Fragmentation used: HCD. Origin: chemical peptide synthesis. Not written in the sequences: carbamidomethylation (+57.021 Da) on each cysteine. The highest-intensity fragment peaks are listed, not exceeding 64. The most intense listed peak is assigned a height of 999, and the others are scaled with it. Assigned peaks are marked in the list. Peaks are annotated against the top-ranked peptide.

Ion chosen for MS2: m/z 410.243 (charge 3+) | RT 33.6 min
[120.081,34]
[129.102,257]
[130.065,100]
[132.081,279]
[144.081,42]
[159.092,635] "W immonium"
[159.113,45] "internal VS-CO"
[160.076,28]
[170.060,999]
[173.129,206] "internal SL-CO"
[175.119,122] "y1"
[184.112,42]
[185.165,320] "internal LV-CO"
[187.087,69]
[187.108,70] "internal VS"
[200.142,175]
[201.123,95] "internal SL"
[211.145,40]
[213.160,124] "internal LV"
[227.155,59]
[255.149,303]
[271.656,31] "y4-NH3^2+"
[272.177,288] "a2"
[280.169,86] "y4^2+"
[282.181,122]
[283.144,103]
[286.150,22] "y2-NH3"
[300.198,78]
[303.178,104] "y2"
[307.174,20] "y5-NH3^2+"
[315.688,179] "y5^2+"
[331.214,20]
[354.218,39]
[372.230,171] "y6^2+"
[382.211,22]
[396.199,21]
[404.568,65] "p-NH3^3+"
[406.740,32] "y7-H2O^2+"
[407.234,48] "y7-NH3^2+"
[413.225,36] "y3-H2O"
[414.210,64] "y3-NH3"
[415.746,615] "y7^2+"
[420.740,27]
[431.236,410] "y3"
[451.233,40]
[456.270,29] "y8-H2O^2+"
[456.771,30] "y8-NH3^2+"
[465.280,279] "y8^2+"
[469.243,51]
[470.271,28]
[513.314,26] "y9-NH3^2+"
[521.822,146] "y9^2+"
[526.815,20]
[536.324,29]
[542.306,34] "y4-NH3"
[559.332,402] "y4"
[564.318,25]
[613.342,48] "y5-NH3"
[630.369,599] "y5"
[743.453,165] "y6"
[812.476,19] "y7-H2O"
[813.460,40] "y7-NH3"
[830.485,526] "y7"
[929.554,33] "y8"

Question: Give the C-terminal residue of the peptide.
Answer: The residue is arginine (R).

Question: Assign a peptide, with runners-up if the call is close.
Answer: WLVSLAKQQR (99%)